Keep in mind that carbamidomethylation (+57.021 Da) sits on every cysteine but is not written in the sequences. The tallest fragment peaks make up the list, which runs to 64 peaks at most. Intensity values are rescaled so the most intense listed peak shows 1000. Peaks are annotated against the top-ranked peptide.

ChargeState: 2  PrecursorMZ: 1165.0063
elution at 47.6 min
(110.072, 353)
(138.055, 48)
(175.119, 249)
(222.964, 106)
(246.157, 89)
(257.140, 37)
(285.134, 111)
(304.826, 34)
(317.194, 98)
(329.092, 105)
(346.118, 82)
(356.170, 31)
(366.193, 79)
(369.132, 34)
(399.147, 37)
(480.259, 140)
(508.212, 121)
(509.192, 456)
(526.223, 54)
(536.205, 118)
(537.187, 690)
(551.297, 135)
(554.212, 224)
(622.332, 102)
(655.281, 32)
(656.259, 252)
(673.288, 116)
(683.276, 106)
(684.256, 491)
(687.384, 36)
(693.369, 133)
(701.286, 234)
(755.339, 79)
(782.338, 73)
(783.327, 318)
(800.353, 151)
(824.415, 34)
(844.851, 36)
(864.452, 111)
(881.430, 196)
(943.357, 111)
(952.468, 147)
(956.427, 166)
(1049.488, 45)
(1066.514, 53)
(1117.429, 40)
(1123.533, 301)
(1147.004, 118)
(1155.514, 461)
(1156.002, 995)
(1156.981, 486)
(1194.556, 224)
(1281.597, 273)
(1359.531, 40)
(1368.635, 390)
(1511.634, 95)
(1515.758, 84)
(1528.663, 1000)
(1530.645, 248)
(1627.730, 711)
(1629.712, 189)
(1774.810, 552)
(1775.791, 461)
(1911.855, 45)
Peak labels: 1528.663 is y16+, 1156.002 is precursor-NH3++, 1627.730 is y17+, 537.187 is b5-NH3+, 1774.810 is y18+, 684.256 is b6-NH3+, 1155.514 is precursor-H2O++, 1368.635 is y15+, 110.072 is immonium H, 783.327 is b7-NH3+, 1123.533 is y12+, 1281.597 is y14+, 175.119 is y1+, 701.286 is b6+, 1194.556 is y13+, 554.212 is b5+, 881.430 is y9+, 956.427 is y19++, 800.353 is b7+, 952.468 is y10+, 480.259 is y4+, 551.297 is y5+, 693.369 is y7+, 536.205 is b5-H2O+, 673.288 is a6+, 943.357 is b8-NH3+, 285.134 is int(HF), 683.276 is b6-H2O+, 329.092 is b3-NH3+, 622.332 is y6+, 317.194 is y3+, 1511.634 is y16-NH3+, 246.157 is y2+, 346.118 is b3+, 782.338 is b7-H2O+, 526.223 is a5+, 1066.514 is y11+, 1049.488 is y11-NH3+, 1911.855 is y19+, 1359.531 is b13-NH3+, 1117.429 is b10-NH3+, 257.140 is int(HF-CO), 399.147 is b4-H2O+, 844.851 is b17-H2O++, 824.415 is y8+, 369.132 is int(CAH), 356.170 is int(AHF)
Peptide matches: {"QGCAHFVCSSAGNAGMAAAYAAR as its M+1 isotope": "90%"}
Modifications: only the fixed ones; Monoisotopic mass: 2326.9994 Da; Share of listed intensity explained: 78%; Neutral mass: 2327.998 Da (M+1 peak)

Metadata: Taxon: Homo sapiens. Enzyme: trypsin. MS2 fragmentation method: HCD.